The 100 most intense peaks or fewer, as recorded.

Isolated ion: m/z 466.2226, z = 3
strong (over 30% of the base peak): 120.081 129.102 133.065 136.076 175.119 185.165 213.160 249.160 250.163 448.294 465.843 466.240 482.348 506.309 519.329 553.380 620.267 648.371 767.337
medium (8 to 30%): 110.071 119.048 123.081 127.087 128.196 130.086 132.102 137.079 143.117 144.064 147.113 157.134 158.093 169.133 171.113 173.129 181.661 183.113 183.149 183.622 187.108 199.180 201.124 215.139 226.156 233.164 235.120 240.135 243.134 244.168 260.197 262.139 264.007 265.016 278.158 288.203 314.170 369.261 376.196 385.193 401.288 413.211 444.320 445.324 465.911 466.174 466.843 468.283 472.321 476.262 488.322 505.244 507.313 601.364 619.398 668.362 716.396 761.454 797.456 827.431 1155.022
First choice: LGMTQVFDESNR [high, 99%]
Formula: C58H93N17O21S | Precursor mass error: +0.5 ppm | Explained intensity: 17% | Backbone bonds with an ion: 6 of 11 | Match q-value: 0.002 | Protein match: Large ribosomal subunit protein uL3 (rplC, P9WH87) | Location: 11-22 | Taxon: Mycobacterium tuberculosis | Observed mass: 1395.646 Da | Residues whose order the peaks leave open: L1-G2, M3-V6, S10-N11
Peak annotations:
120.081 imm F
620.267 y_5
175.119 y_1
767.337 y_6
505.244 y_4
171.113 b_2
143.117 a_2
376.196 y_3
158.093 y_1-NH3
385.193 b_4-H2O

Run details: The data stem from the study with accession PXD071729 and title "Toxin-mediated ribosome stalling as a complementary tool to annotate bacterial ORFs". Species sampled: Mycobacterium tuberculosis H37Rv. Digestion protease: trypsin. The spectra were recorded on Orbitrap Eclipse.